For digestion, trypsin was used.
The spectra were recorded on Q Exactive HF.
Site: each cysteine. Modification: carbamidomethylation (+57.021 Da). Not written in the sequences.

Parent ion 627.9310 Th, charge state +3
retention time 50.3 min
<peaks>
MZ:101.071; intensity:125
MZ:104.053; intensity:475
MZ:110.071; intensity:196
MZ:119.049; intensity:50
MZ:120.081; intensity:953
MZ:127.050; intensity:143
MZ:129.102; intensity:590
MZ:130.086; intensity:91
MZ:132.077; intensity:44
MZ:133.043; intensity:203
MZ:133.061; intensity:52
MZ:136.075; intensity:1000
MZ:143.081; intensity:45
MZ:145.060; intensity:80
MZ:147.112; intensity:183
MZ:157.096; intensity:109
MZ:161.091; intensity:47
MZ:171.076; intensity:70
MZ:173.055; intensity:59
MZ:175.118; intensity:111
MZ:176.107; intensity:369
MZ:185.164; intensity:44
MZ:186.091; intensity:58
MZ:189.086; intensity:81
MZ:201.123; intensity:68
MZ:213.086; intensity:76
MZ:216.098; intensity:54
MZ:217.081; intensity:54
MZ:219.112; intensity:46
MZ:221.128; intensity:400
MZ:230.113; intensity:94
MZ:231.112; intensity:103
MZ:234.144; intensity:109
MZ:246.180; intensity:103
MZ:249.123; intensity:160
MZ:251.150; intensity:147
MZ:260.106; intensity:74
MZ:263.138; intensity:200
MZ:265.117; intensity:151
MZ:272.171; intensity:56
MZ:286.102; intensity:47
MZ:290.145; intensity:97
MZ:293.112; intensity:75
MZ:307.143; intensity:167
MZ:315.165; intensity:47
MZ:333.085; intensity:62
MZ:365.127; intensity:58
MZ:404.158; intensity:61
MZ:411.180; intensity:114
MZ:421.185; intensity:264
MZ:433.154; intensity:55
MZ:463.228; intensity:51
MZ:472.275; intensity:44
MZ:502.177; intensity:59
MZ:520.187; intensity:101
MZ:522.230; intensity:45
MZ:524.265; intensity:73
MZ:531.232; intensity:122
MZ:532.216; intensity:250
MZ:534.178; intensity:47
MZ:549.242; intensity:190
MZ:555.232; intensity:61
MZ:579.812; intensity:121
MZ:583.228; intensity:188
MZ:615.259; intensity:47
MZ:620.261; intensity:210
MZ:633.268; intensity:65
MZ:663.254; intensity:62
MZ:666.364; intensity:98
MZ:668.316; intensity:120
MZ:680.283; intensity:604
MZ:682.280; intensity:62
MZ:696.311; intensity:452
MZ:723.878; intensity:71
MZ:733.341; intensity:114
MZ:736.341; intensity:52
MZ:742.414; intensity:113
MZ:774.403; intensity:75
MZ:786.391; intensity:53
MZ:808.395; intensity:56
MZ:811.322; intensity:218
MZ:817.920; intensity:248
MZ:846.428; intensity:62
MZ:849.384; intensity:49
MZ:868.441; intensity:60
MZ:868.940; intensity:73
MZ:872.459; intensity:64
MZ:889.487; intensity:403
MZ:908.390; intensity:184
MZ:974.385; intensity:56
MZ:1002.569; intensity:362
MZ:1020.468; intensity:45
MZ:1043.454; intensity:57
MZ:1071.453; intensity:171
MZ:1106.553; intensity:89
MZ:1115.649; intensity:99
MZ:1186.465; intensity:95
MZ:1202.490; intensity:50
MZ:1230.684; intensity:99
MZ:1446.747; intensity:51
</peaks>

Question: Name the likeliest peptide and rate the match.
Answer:
1. GDCIHLPDYMMQNCK (prob. 99%)

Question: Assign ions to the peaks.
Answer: immonium Y (136.075), y5 (680.283), y1-H2O (129.102), immonium M (104.053), b6 (696.311), y3 (421.185), y4-NH3 (532.216), y6 (811.322), immonium C(cam) (133.043), immonium H (110.071), y4 (549.242), b5 (583.228), b8 (908.390), y1 (147.112), b9 (1071.453), y2 (307.143), immonium Q (101.071), y4-H2O (531.232), a6 (668.316), internal CIH (411.180), y9 (1186.465), y1-NH3 (130.086), a2 (145.060), internal CIHL (524.265), b3 (333.085), y5-NH3 (663.254), a5 (555.232), y3-NH3 (404.158), b2 (173.055), a9 (1043.454), y7 (974.385), internal HLPD (463.228), b10 (1202.490), internal MQNC (534.178)

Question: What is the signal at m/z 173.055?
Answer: Ion b2 is the peak at m/z 173.055: the first 2 residues (GD), charge 1+.

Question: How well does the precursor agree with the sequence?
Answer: The theoretical m/z is 627.9299, which gives an error of +1.8 ppm.

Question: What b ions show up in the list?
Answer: b2, b3, b5, b6, b8, b9 and b10.

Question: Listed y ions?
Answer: y1, y2, y3, y4, y5, y6, y7 and y9.